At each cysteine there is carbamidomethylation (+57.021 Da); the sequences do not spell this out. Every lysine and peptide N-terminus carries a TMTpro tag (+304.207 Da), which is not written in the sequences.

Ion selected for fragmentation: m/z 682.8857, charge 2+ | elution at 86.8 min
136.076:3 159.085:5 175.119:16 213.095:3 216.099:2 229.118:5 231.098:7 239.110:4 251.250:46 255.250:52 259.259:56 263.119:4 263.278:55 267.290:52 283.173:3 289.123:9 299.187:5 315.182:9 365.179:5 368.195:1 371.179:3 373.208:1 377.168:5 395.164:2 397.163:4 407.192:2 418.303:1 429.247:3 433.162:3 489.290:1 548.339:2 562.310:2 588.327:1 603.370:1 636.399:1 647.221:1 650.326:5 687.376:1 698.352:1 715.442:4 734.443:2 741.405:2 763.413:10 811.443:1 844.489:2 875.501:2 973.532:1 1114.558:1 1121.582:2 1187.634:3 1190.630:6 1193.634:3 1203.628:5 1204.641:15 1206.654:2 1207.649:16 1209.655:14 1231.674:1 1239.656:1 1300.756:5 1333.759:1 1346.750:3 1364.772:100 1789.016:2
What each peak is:
  175.119 y(1) +R
  715.442 y(6)
  844.489 y(7) +E
  973.532 y(8) +E
  650.326 b(3) +SEE
  763.413 b(4) +L
  1364.772 p
Possible peptides:
  SEELLSQVR - 0.90
Elemental formula: C52[13C]7H102N14[15N]2O20 | Calculated monoisotopic mass: 1363.7632 Da | Mass error: -4.6 ppm | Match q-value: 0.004 | Precursor neutral mass: 1363.757 Da | Order taken from the database: L5-V8

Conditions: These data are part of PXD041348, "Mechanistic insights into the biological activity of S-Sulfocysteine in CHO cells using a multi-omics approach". Organism of origin: Cricetulus griseus. Experimental condition: run type: fraction series; strain: CHO-K1 GS; material: cells; extract: tryptic peptides, high pH reversed-phase fraction; fraction: fraction 2. Enzyme used for proteolysis: trypsin. Tandem mass spectra were obtained on timsTOF Pro.